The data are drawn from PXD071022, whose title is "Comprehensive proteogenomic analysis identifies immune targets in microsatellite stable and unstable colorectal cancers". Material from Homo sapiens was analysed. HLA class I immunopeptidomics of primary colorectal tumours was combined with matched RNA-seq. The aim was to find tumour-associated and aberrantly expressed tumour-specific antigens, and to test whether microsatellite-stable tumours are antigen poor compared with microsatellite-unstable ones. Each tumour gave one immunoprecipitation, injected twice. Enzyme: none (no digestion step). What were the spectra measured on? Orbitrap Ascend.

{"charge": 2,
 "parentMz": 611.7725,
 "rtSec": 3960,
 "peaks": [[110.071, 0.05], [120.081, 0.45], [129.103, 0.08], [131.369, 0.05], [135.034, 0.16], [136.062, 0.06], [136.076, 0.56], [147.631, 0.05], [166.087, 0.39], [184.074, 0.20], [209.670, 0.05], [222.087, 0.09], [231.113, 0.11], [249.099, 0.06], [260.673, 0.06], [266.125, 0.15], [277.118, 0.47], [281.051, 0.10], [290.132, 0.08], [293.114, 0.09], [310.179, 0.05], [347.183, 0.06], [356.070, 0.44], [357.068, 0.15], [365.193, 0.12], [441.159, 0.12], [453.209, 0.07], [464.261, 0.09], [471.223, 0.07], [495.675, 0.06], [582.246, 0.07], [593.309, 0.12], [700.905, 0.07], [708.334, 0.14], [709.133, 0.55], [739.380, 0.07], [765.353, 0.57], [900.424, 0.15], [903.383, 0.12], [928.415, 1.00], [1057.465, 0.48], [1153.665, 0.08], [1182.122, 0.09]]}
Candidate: HQVVEDGYEF [confident, 99%]
Mods: none; Formula: C55H75N13O19; Theoretical neutral mass: 1221.5302 Da; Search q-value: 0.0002; Neutral mass: 1221.530 Da; Residues the ladder does not order: H1-Q2
Identified fragments:
- 166.087: y1
- 266.125: b2
- 365.193: b3
- 464.261: b4
- 593.309: b5
- 708.334: b6
- 765.353: b7
- 928.415: b8
- 1057.465: b9
- 277.118: y2-H2O
- 249.099: b2-NH3
- 347.183: b3-H2O
- 900.424: a8
- 293.114: YE internal
- 110.071: immonium H
- 120.081: immonium F
- 136.076: immonium Y